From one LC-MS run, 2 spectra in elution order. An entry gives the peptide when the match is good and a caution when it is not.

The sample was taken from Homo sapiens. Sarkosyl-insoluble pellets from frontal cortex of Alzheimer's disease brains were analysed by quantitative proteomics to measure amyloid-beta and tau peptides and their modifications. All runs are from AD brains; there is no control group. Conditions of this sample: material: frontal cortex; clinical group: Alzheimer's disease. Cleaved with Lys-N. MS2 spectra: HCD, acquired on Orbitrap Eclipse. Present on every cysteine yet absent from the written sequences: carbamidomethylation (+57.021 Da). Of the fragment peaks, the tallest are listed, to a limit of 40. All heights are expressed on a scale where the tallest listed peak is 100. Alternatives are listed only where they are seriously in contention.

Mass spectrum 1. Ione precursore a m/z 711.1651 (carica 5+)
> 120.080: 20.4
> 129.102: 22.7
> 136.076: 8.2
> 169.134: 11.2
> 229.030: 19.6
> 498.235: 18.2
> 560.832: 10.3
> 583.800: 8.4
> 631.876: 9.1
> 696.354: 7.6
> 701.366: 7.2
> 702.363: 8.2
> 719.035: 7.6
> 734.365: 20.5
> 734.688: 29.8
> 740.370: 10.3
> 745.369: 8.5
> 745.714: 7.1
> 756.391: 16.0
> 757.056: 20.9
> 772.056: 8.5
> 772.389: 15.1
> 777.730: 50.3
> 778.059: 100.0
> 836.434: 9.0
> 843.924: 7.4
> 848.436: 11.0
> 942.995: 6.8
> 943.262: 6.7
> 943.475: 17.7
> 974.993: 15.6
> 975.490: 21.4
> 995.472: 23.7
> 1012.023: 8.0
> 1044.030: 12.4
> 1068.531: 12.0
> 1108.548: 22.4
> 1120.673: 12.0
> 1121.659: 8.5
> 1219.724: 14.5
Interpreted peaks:
ion	m/z
F immonium	120.08
Y immonium	136.08
b(8) 2+	498.24
b(6)	701.37
y(20) 3+	745.37
y(21) 3+	777.73
y(21) 3+ M+1	778.06
b(7)	848.44
b(8)	995.47
b(9)	1108.55
Candidate peptides: {"KLAMQEFM[+15.9949]ILPVGAANFREAM[+15.9949]RIGAEVYHNL": "60%", "other": "40%"}
Neutral mass: 3550.789 Da

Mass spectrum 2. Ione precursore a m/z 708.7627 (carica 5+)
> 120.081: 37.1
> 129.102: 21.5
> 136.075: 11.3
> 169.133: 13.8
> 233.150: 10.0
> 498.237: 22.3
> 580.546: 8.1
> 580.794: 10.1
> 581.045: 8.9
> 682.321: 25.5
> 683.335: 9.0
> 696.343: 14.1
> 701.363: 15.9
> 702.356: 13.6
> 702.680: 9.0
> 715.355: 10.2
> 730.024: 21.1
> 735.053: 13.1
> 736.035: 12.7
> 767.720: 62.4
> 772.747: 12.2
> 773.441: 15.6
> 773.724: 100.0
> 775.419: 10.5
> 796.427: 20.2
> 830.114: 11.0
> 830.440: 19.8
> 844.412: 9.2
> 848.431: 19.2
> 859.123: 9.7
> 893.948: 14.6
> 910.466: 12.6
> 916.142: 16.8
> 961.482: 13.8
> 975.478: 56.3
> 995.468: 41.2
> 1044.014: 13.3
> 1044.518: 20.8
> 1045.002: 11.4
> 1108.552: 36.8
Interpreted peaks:
ion	m/z
F immonium	120.08
Y immonium	136.08
y(2)	233.15
b(8) 2+	498.24
b(6)	701.36
y(21) 3+	773.72
b(7)	848.43
b(8)	995.47
b(9)	1108.55
Candidate peptides: {"KLAMQEFM[+15.9949]ILPVGAESFRDAMRLGAEVYHTL": "60%", "other": "40%"}
Neutral mass: 3538.777 Da